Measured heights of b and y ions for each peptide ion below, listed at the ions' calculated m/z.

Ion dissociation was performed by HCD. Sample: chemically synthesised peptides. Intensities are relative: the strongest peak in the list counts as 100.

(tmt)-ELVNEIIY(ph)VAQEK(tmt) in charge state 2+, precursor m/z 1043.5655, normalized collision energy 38
	359.213[100%] "b1"
	376.276[77%] "y1"
	472.297[85%] "b2"
	505.318[37%] "y2"
	571.365[59%] "b3"
	633.377[33%] "y3"
	685.408[41%] "b4"
	704.414[54%] "y4"
	803.482[31%] "y5"
	814.451[92%] "b5"
	927.535[60%] "b6"
	1040.619[36%] "b7"
	1046.512[24%] "y6"
	1159.596[20%] "y7"
	1283.649[17%] "b8"
	1382.717[10%] "b9"
	1515.766[11%] "y10"

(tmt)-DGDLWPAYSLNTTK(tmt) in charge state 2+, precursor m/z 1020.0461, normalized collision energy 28
	345.197[29%] "b1"
	376.276[14%] "y1"
	517.246[71%] "b3"
	630.330[43%] "b4"
	816.409[100%] "b5"
	892.530[14%] "y6"
	1223.683[100%] "y9"
	1409.763[14%] "y10"
	1522.847[14%] "y11"

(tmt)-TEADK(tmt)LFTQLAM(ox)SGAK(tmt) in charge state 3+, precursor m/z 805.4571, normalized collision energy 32
	331.218[6%] "b1"
	369.704[2%] "y5²⁺"
	376.276[44%] "y1"
	447.313[18%] "y2"
	460.260[11%] "b2"
	461.765[1%] "y7²⁺"
	502.295[13%] "b5²⁺"
	504.334[39%] "y3"
	531.298[5%] "b3"
	558.837[25%] "b6²⁺"
	576.318[2%] "y9²⁺"
	591.366[47%] "y4"
	632.371[45%] "b7²⁺"
	646.325[40%] "b4"
	682.895[33%] "b8²⁺"
	738.402[28%] "y5"
	746.924[91%] "b9²⁺"
	803.466[100%] "b10²⁺"
	809.439[27%] "y6"
	838.985[83%] "b11²⁺"
	885.023[20%] "y12²⁺"
	912.503[17%] "b12²⁺"
	922.523[10%] "y7"
	942.537[3%] "y13²⁺"
	956.018[7%] "b13²⁺"
	978.055[4%] "y14²⁺"
	984.529[5%] "b14²⁺"
	1003.582[3%] "b5"
	1020.048[5%] "b15²⁺"
	1042.577[4%] "y15²⁺"
	1050.582[5%] "y8"
	1116.667[3%] "b6"
	1151.629[6%] "y9"
	1263.735[4%] "b7"
	1298.698[3%] "y10"
	1364.783[3%] "b8"
	1492.841[2%] "b9"
	1605.925[2%] "b10"
	1676.962[1%] "b11"

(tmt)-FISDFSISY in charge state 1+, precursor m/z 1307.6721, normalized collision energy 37
	269.113[1%] "y2"
	377.239[60%] "b1"
	490.323[24%] "b2"
	577.355[14%] "b3"
	692.382[100%] "b4"
	839.450[24%] "b5"
	926.482[26%] "b6"
	1039.566[2%] "b7"
	1126.598[1%] "b8"

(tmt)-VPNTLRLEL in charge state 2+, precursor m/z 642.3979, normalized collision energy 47
	132.102[5%] "y1"
	261.145[3%] "y2"
	329.239[100%] "b1"
	426.291[2%] "b2"
	455.787[8%] "b6²⁺"
	512.329[6%] "b7²⁺"
	530.330[11%] "y4"
	540.334[31%] "b3"
	641.382[31%] "b4"
	643.414[7%] "y5"
	744.461[4%] "y6"
	754.466[7%] "b5"
	858.504[7%] "y7"
	955.557[35%] "y8"

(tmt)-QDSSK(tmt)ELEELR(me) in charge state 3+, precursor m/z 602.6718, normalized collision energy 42
	189.135[100%] "y1"
	302.219[99%] "y2"
	358.229[20%] "b1"
	431.261[15%] "y3"
	473.256[42%] "b2"
	502.792[13%] "b5²⁺"
	560.288[12%] "b3"
	567.314[33%] "b6²⁺"
	580.348[2%] "y7²⁺"
	623.856[17%] "b7²⁺"
	647.320[6%] "b4"
	667.380[24%] "y9²⁺"
	673.388[12%] "y5"
	688.377[31%] "b8²⁺"
	724.893[9%] "y10²⁺"
	752.898[23%] "b9²⁺"
	802.430[6%] "y6"
	809.440[4%] "b10²⁺"
	1448.779[1%] "y10"

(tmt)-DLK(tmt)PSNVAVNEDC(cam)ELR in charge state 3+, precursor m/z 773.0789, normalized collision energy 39
	175.119[44%] "y1"
	288.203[52%] "y2"
	345.197[54%] "b1"
	408.273[48%] "b3²⁺"
	417.246[7%] "y3"
	456.800[4%] "b4²⁺"
	458.281[23%] "b2"
	500.316[17%] "b5²⁺"
	557.337[100%] "b6²⁺"
	577.276[84%] "y4"
	606.871[58%] "b7²⁺"
	642.390[85%] "b8²⁺"
	691.924[25%] "b9²⁺"
	692.303[16%] "y5"
	748.945[18%] "b10²⁺"
	813.467[6%] "b11²⁺"
	815.539[14%] "b3"
	821.346[7%] "y6"
	870.980[18%] "b12²⁺"
	930.478[7%] "y14²⁺"
	935.389[25%] "y7"
	950.996[2%] "b13²⁺"
	987.020[12%] "y15²⁺"
	1015.517[5%] "b14²⁺"
	1034.457[18%] "y8"
	1072.059[6%] "b15²⁺"
	1105.494[32%] "y9"
	1113.667[5%] "b6"
	1204.563[11%] "y10"
	1212.735[3%] "b7"
	1283.772[3%] "b8"
	1318.606[5%] "y11"
	1405.638[6%] "y12"
	1502.690[34%] "y13"

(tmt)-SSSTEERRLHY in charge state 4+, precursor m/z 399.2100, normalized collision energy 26
	182.081[27%] "y1"
	248.814[19%] "y5³⁺"
	291.828[15%] "y6³⁺"
	317.202[21%] "b1"
	368.525[6%] "y8³⁺"
	397.535[5%] "y9³⁺"
	404.234[44%] "b2"
	437.238[11%] "y6²⁺"
	471.586[100%] "b10³⁺"
	491.266[18%] "b3"
	501.759[41%] "y7²⁺"
	552.283[69%] "y8²⁺"
	595.799[25%] "y9²⁺"
	638.346[7%] "b9²⁺"
	639.315[7%] "y10²⁺"
	721.357[10%] "b5"
	850.399[8%] "b6"

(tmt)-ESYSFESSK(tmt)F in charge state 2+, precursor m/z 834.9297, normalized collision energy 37
	359.213[98%] "b1"
	446.245[87%] "b2"
	523.344[46%] "y2"
	609.308[61%] "b3"
	610.376[42%] "y3"
	696.340[83%] "b4"
	697.408[95%] "y4"
	752.390[34%] "b9²⁺"
	826.451[74%] "y5"
	843.409[47%] "b5"
	972.451[100%] "b6"
	973.519[54%] "y6"
	1059.483[48%] "b7"
	1060.551[61%] "y7"
	1146.515[28%] "b8"
	1223.615[24%] "y8"
	1310.647[62%] "y9"

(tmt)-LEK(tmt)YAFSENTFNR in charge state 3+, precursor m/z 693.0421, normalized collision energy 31
	175.119[94%] "y1"
	289.162[8%] "y2"
	343.254[39%] "b1"
	415.281[43%] "b3²⁺"
	436.230[6%] "y3"
	472.297[30%] "b2"
	496.813[66%] "b4²⁺"
	532.331[100%] "b5²⁺"
	537.278[12%] "y4"
	605.865[75%] "b6²⁺"
	651.321[46%] "y5"
	713.903[80%] "b8²⁺"
	770.924[68%] "b9²⁺"
	780.363[15%] "y6"
	803.415[43%] "y11²⁺"
	821.448[78%] "b10²⁺"
	867.396[49%] "y7"
	867.936[51%] "y12²⁺"
	894.982[32%] "b11²⁺"
	952.004[84%] "b12²⁺"
	1014.464[61%] "y8"
	1085.501[31%] "y9"
	1248.564[21%] "y10"

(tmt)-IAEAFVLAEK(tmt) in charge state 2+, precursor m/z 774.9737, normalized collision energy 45
	343.254[76%] "b1"
	376.276[62%] "y1"
	414.291[57%] "b2"
	505.318[23%] "y2"
	543.334[100%] "b3"
	576.355[31%] "y3"
	614.371[84%] "b4"
	689.440[19%] "y4"
	761.440[51%] "b5"
	788.508[6%] "y5"
	860.508[17%] "b6"
	935.576[3%] "y6"
	973.592[3%] "b7"
	1006.613[2%] "y7"
	1044.629[2%] "b8"

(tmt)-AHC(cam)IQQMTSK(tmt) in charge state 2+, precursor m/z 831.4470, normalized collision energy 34
	301.207[100%] "b1"
	376.276[64%] "y1"
	438.266[97%] "b2"
	463.308[69%] "y2"
	564.355[51%] "y3"
	598.297[97%] "b3"
	681.347[67%] "y9²⁺"
	695.396[61%] "y4"
	711.381[80%] "b4"
	823.455[87%] "y5"
	839.440[88%] "b5"
	951.513[82%] "y6"
	967.498[40%] "b6"
	1064.597[39%] "y7"
	1098.539[45%] "b7"
	1224.628[77%] "y8"
	1361.687[47%] "y9"

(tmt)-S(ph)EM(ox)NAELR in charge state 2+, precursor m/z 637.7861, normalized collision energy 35
	175.119[42%] "y1"
	288.203[100%] "y2"
	397.169[14%] "b1"
	417.246[4%] "y3"
	488.283[7%] "y4"
	526.211[5%] "b2"
	602.326[10%] "y5"
	673.247[2%] "b3"
	749.361[2%] "y6"
	787.289[4%] "b4"
	858.327[3%] "b5"
	878.404[4%] "y7"
	987.369[9%] "b6"
	1100.453[2%] "b7"

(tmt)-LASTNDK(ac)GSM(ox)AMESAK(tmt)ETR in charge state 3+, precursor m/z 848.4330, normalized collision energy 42
	175.119[66%] "y1"
	276.167[76%] "y2"
	343.254[94%] "b1"
	405.209[10%] "y3"
	414.291[75%] "b2"
	417.256[15%] "y5²⁺"
	460.772[28%] "y6²⁺"
	501.323[46%] "b3"
	525.293[7%] "y7²⁺"
	529.788[12%] "b8²⁺"
	590.813[11%] "y8²⁺"
	602.371[23%] "b4"
	626.332[16%] "y9²⁺"
	716.414[33%] "b5"
	762.467[12%] "y4"
	831.441[100%] "b6"
	920.536[26%] "y6"
	1001.547[26%] "b7"
	1049.579[17%] "y7"
	1058.568[16%] "b8"
	1145.600[12%] "b9"
	1180.619[17%] "y8"
	1251.656[17%] "y9"